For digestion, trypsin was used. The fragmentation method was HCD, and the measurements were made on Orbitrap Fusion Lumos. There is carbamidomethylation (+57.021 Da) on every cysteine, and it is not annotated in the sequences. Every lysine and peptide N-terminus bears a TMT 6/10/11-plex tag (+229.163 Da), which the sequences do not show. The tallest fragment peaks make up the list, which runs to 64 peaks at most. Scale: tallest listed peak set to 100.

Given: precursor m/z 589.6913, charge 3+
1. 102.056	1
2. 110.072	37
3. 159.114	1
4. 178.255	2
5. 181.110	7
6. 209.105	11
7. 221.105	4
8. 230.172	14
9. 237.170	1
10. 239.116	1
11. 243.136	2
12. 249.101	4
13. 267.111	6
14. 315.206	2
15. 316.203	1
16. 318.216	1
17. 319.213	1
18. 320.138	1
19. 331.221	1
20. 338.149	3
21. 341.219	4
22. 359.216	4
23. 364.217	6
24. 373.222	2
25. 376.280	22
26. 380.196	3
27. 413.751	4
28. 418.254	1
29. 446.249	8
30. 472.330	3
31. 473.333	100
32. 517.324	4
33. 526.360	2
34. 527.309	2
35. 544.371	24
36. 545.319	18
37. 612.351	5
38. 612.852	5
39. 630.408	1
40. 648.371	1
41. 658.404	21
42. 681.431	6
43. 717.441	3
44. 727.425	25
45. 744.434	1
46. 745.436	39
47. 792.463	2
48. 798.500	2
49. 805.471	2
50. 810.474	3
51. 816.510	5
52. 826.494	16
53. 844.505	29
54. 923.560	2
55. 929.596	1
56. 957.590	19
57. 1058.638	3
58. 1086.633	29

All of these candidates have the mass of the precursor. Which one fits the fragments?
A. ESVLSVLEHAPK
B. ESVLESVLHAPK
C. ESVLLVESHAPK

A; ESVLSVLEHAPK.

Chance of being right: 99%
Annotation: 376.280 [y_1]; 473.333 [y_2]; 237.170 [y_2++]; 544.371 [y_3]; 681.431 [y_4]; 341.219 [y_4++]; 810.474 [y_5]; 923.560 [y_6]; 359.216 [b_1]; 446.249 [b_2]; 545.319 [b_3]; 658.404 [b_4]; 745.436 [b_5]; 844.505 [b_6]; 957.590 [b_7]; 1086.633 [b_8]; 612.351 [b_9++]; 526.360 [y_3-H2O]; 792.463 [y_5-H2O]; 527.309 [b_3-H2O]; 727.425 [b_5-H2O]; 826.494 [b_6-H2O]; 331.221 [a_1]; 418.254 [a_2]; 517.324 [a_3]; 630.408 [a_4]; 717.441 [a_5]; 816.510 [a_6]; 929.596 [a_7]; 1058.638 [a_8]; 181.110 [int. HA-CO]; 209.105 [int. HA]; 239.116 [int. EH-CO]; 243.136 [int. LE]; 249.101 [int. EH-H2O]; 267.111 [int. EH]; 320.138 [int. EHA-H2O]; 338.149 [int. EHA]; 380.196 [int. LEH]; 102.056 [Imm-E]; 110.072 [Imm-H]; 230.172 [intact tag]; 612.852 [b_9++ 13C]